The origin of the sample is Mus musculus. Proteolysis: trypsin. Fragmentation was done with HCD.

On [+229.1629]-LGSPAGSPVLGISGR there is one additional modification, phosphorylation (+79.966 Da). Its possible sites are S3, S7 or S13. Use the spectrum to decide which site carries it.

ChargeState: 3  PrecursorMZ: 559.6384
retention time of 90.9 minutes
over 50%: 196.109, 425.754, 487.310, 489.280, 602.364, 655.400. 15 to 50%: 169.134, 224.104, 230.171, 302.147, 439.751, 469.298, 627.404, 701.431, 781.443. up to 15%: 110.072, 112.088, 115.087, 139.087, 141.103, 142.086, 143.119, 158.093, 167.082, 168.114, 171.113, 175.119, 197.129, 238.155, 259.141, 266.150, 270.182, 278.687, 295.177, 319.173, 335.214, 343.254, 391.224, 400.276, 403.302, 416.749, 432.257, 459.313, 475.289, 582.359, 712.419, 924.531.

Judged by b3 at 487.310, b5 at 655.400 and b6 at 712.419, the fit is to S7 and not to S3. Agreement with y5 at 489.280, y6 at 602.364 and y7 at 701.431 is found for S7 but not for S13. S7 bears the modification, and the peptide is [+229.1629]-LGSPAGS[+79.9663]PVLGISGR.

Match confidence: 99%
Identified fragments: y5 at 489.280, y6 at 602.364, b5 at 655.400, b3 at 487.310, a5 at 627.404, y7 at 701.431, intact tag at 230.171, b7-H3PO4 at 781.443, int. PV-CO at 169.134, b3-H2O at 469.298, y3-NH3 at 302.147, y3 at 319.173, y1-NH3 at 158.093, y4 at 432.257, y1 at 175.119, a3 at 459.313, b1 at 343.254, b2 at 400.276, int. PV at 197.129, b6 at 712.419, immonium R-NH3 at 112.088, int. LG at 171.113, y10-H3PO4 at 924.531, int. VLG at 270.182, int. LG-CO at 143.119